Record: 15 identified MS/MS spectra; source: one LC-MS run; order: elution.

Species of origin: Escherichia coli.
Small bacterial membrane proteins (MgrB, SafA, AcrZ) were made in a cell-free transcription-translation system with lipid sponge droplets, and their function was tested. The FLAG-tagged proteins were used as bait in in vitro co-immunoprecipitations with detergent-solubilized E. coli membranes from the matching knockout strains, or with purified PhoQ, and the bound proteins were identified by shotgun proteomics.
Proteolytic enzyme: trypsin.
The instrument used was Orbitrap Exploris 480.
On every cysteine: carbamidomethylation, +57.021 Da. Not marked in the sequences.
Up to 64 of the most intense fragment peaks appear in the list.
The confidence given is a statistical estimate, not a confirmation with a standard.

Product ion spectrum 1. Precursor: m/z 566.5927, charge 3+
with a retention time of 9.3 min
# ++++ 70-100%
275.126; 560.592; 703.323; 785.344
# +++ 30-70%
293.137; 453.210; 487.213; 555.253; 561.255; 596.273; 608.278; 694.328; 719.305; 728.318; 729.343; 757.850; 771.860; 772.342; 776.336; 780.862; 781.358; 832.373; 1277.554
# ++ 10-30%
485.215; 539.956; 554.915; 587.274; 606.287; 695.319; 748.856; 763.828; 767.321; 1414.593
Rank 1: KNEDIEHSHTVDHH
Certainty: 0.99
Elemental formula: C70H104N24O26; Precursor mass error: +0.5 ppm; Backbone bonds with an ion: 9 of 13; Stretches of unproven order: E3-D4, I5-E6, S8-H9, V11-D12
Matched peaks: 275.126 y2-H2O, 293.137 y2, 453.210 internal HTVD, 485.215 y8(2+), 487.213 b4, 560.592 parent-H2O(3+), 587.274 b10-H2O(2+), 596.273 b10(2+), 606.287 y10(2+), 608.278 y5, 694.328 b12-H2O(2+), 703.323 b12(2+), 719.305 y12-H2O(2+), 728.318 y12(2+), 729.343 b6, 771.860 b13(2+), 776.336 y13-H2O(2+), 785.344 y13(2+), 832.373 y7

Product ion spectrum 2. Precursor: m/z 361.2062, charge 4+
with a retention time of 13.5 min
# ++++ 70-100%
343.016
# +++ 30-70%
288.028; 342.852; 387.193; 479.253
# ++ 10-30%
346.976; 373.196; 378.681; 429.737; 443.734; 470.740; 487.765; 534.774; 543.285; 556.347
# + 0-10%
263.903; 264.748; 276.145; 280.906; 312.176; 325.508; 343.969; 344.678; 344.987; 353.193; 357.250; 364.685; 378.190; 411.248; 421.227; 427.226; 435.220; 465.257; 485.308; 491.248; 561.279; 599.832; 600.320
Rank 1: NKHQQHLAQLPK
Certainty: 0.90
Elemental formula: C63H104N22O17; Precursor mass error: +0.5 ppm; Backbone bonds with an ion: 5 of 11; Stretches of unproven order: N1-H6, P11-K12
Matched peaks: 357.250 y3, 378.190 b6-H2O(2+), 378.681 b6-NH3(2+), 387.193 b6(2+), 435.220 b7-NH3(2+), 443.734 b7(2+), 470.740 b8-NH3(2+), 479.253 b8(2+), 485.308 y4, 534.774 b9-NH3(2+), 543.285 b9(2+), 556.347 y5, 599.832 b10(2+)

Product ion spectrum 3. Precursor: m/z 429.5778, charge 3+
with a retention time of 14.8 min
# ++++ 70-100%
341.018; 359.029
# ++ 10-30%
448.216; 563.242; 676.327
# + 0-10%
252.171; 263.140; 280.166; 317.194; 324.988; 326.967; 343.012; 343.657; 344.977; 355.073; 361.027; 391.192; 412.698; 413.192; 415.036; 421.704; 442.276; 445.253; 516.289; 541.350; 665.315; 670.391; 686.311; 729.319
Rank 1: RVVSVETAQAAR
Certainty: 0.90
Elemental formula: C53H95N19O18; Precursor mass error: +1.0 ppm; Backbone bonds with an ion: 6 of 11; Stretches of unproven order: R1-S4, A10-R12
Matched peaks: 317.194 y3, 442.276 b4, 445.253 y4, 516.289 y5, 541.350 b5, 670.391 b6

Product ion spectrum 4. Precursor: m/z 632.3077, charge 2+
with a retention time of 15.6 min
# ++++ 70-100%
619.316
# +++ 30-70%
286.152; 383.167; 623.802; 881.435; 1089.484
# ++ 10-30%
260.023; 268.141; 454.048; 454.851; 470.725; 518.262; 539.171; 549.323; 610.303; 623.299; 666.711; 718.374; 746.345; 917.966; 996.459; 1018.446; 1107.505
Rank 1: [Gln->pyro-Glu]-QRDYVTANSAR
Certainty: 0.99
Elemental formula: C52H82N18O19; Precursor mass error: +0.4 ppm; Backbone bonds with an ion: 7 of 10; Stretches of unproven order: Q1-R2, A7-S9
Matched peaks: 268.141 b2, 383.167 b3, 518.262 y5, 619.316 y6, 623.299 parent-H2O(2+), 623.802 parent-H2O(2+) isotope, 718.374 y7, 746.345 b6, 881.435 y8, 996.459 y9, 1018.446 b9, 1089.484 b10

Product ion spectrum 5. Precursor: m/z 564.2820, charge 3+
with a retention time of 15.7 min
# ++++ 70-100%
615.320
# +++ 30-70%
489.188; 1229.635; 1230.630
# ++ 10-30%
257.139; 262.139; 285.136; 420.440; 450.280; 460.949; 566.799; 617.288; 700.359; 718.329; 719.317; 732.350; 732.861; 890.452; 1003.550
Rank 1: VQSM[Oxidation]PEINDADKTVK
Certainty: 0.90
Elemental formula: C70H119N19O27S; Precursor mass error: -0.1 ppm; Backbone bonds with an ion: 5 of 14; Stretches of unproven order: V1-Q2, S3-M4, N8-K15
Matched peaks: 566.799 y10(2+), 615.320 y11(2+), 700.359 y13-CH4SO(2+), 732.350 y13(2+), 890.452 y8, 1003.550 y9, 1229.635 y11, 1230.630 y11 isotope

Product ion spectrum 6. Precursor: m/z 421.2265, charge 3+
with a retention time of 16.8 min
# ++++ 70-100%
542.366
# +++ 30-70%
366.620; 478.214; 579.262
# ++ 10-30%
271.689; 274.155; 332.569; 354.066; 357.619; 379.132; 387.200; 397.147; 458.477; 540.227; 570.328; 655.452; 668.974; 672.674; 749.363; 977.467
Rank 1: VGKDLGLTDESK
Certainty: 0.90
Elemental formula: C53H92N14O21; Precursor mass error: +1.2 ppm; Backbone bonds with an ion: 5 of 11; Stretches of unproven order: V1-K3, D4-L5, D9-K12
Matched peaks: 478.214 y4, 570.328 b6, 579.262 y5, 749.363 y7, 977.467 y9

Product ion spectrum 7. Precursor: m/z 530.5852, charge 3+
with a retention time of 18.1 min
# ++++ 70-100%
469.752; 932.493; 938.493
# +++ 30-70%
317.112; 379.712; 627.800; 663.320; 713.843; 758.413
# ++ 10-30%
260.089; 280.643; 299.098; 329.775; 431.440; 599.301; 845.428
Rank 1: YTAGSGDPLEHESVK
Certainty: 0.90
Elemental formula: C68H104N18O26; Precursor mass error: -2.0 ppm; Backbone bonds with an ion: 4 of 14; Stretches of unproven order: G4-D7, P8-K15
Matched peaks: 260.089 internal SGD, 469.752 y8(2+), 627.800 y12(2+), 663.320 y13(2+), 713.843 y14(2+), 938.493 y8

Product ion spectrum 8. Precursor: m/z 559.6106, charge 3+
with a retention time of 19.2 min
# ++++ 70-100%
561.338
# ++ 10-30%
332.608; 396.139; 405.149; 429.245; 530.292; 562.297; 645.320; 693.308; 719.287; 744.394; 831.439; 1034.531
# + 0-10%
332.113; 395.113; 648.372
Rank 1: AAATQEM[Oxidation]TLVDTPNAK
Certainty: 0.90
Elemental formula: C69H117N19O27S; Precursor mass error: +0.8 ppm; Backbone bonds with an ion: 4 of 15; Stretches of unproven order: A1-L9, P13-K16
Matched peaks: 429.245 y4, 530.292 y5, 645.320 y6, 744.394 y7

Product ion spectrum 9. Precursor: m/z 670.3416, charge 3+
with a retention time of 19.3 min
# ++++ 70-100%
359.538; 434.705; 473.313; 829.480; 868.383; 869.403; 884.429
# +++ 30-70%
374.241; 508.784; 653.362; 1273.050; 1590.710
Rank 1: LQM[Oxidation]QHVDPSQENIVVQK
Certainty: 0.90
Elemental formula: C85H141N25O29S; Precursor mass error: -0.9 ppm; Backbone bonds with an ion: 5 of 16; Stretches of unproven order: L1-Q2, M3-D7, P8-Q10, E11-I13, V15-K17
Matched peaks: 374.241 y3, 434.705 b7(2+), 473.313 y4, 829.480 y7, 868.383 b7, 884.429 y15(2+)

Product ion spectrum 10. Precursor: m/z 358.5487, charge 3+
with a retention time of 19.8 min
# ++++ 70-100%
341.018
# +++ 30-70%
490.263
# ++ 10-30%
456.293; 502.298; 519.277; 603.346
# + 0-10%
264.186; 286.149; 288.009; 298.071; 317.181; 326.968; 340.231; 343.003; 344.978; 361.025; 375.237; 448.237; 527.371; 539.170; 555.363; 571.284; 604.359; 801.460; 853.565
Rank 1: LRVSVADVSK
Certainty: 0.90
Elemental formula: C46H84N14O15; Precursor mass error: +0.2 ppm; Backbone bonds with an ion: 3 of 9; Stretches of unproven order: L1-S4, D7-K10
Matched peaks: 448.237 y4, 456.293 b4, 519.277 y5, 555.363 b5

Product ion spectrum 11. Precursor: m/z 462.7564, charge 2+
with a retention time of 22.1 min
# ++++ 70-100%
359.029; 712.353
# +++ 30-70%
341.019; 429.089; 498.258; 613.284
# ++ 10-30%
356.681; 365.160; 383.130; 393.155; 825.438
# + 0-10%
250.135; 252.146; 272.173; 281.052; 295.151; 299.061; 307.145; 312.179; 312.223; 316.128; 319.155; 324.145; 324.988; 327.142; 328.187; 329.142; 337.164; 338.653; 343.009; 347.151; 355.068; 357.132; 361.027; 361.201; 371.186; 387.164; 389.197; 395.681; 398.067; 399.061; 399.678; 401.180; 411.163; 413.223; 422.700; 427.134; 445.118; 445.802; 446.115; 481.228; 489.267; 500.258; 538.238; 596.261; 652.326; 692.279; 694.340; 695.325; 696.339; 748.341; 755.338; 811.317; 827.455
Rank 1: VLVDWHR
Certainty: 0.99
Elemental formula: C43H65N13O10; Precursor mass error: +0.6 ppm; Backbone bonds with an ion: 5 of 6; Stretches of unproven order: H6-R7
Matched peaks: 295.151 y2-NH3, 307.145 y4(2+), 312.179 y2, 324.145 internal WH, 328.187 internal LVD, 356.681 y5(2+), 401.180 internal VDW, 413.223 y6(2+), 481.228 y3-NH3, 498.258 y3, 538.238 internal VDWH, 596.261 y4-NH3, 613.284 y4, 694.340 y5-H2O, 695.325 y5-NH3, 712.353 y5, 825.438 y6

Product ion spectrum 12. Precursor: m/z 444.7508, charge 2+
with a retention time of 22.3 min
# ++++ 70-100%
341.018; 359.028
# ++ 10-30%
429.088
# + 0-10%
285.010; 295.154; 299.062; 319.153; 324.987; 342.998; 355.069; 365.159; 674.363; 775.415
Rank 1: ITVNWQK
Certainty: 0.90
Elemental formula: C41H65N11O11; Precursor mass error: +0.6 ppm; Backbone bonds with an ion: 2 of 6; Stretches of unproven order: V3-K7
Matched peaks: 674.363 y5, 775.415 y6

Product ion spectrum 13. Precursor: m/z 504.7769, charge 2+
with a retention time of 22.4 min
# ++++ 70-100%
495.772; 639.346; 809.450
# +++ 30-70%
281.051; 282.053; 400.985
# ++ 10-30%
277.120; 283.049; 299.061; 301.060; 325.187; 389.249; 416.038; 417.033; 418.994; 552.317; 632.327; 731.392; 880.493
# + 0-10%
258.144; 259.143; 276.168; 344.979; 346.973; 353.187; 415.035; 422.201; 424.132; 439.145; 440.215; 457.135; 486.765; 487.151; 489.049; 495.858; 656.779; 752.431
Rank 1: QAGLSYITR
Certainty: 0.99
Elemental formula: C44H73N13O14; Precursor mass error: -0.7 ppm; Backbone bonds with an ion: 7 of 8; Stretches of unproven order: T8-R9
Matched peaks: 258.144 internal GLS, 259.143 y2-NH3, 276.168 y2, 353.187 b4-NH3, 389.249 y3, 440.215 b5-NH3, 495.772 parent-H2O(2+), 552.317 y4, 639.346 y5, 752.431 y6, 809.450 y7, 880.493 y8

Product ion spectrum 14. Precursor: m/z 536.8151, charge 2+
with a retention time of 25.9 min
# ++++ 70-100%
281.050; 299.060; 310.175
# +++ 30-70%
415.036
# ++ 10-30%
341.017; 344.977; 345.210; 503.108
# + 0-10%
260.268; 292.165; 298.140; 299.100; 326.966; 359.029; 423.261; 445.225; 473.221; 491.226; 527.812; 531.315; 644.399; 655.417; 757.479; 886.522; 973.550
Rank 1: VSELLSVPTK
Certainty: 0.90
Elemental formula: C48H85N11O16; Precursor mass error: -1.8 ppm; Backbone bonds with an ion: 6 of 9; Stretches of unproven order: S6-V7, P8-K10
Matched peaks: 298.140 b3-H2O, 345.210 y3, 527.812 parent-H2O(2+), 531.315 y5, 644.399 y6, 757.479 y7, 886.522 y8, 973.550 y9

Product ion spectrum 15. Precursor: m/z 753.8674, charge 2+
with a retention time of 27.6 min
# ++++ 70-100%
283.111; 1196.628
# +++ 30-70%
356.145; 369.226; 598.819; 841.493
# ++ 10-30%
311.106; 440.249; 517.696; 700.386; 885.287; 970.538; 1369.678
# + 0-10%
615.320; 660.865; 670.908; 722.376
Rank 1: M[Oxidation]YPEEPVYLPPR
Certainty: 0.90
Elemental formula: C70H103N15O20S; Precursor mass error: -1.5 ppm; Backbone bonds with an ion: 4 of 11; Stretches of unproven order: M1-Y2, P3-E4, P6-L9, P10-R12
Matched peaks: 283.111 a2, 311.106 b2, 356.145 internal PEE, 369.226 y3, 598.819 y10(2+), 841.493 y7, 970.538 y8, 1196.628 y10